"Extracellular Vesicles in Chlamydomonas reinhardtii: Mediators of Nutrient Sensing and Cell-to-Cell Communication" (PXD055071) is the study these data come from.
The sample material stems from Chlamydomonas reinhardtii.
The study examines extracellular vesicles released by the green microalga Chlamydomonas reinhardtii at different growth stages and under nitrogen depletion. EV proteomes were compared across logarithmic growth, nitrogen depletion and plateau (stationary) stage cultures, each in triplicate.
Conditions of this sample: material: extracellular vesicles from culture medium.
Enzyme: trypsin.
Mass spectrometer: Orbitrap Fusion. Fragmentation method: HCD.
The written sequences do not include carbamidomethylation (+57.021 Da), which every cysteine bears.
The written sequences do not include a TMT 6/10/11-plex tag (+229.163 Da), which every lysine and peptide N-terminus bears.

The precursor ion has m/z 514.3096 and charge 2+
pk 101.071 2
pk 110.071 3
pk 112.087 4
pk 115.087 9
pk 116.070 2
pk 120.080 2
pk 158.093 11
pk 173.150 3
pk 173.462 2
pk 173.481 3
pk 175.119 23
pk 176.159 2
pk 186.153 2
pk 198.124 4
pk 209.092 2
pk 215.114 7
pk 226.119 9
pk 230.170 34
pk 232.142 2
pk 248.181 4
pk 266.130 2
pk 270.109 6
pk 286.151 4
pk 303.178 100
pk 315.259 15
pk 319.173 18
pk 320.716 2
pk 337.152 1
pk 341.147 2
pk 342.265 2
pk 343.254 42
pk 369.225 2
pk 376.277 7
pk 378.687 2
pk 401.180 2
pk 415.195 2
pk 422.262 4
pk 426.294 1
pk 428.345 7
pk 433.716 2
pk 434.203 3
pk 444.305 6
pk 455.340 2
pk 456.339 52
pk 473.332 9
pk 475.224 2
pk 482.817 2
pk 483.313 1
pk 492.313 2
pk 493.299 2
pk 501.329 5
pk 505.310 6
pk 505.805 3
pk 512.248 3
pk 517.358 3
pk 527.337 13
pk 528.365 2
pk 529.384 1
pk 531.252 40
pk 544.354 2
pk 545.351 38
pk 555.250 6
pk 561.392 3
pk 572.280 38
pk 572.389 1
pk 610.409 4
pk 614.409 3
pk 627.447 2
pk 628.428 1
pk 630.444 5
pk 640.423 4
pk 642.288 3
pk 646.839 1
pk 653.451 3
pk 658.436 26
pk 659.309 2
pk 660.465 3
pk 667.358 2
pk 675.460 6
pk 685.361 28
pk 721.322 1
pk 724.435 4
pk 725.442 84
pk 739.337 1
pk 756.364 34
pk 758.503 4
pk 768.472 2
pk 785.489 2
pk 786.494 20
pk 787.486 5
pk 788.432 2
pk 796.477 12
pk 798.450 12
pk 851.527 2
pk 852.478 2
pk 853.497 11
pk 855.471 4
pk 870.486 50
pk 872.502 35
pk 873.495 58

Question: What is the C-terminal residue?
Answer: R = arginine.

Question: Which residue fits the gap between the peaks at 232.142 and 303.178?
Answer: Peak-to-peak difference 71.036; matches alanine (A), residue mass 71.037.

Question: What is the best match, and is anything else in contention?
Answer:
1. LLPGDAGR | almost certain

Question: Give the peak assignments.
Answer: 112.087 -> imm R-NH3 | 158.093 -> y1-NH3 | 175.119 -> y1 | 215.114 -> y2-NH3 | 230.170 -> tag ion | 232.142 -> y2 | 270.109 -> int. PGD | 286.151 -> y3-NH3 | 303.178 -> y3 | 315.259 -> a1 | 341.147 -> int. PGDA | 343.254 -> b1 | 401.180 -> y4-NH3 | 428.345 -> a2 | 456.339 -> b2 | 475.224 -> y5 | 505.310 -> parent-H2O 2+ | 555.250 -> y6-NH3 | 572.280 -> y6 | 610.409 -> b4 | 667.358 -> y7-H2O | 685.361 -> y7 | 725.442 -> b5 | 796.477 -> b6 | 853.497 -> b7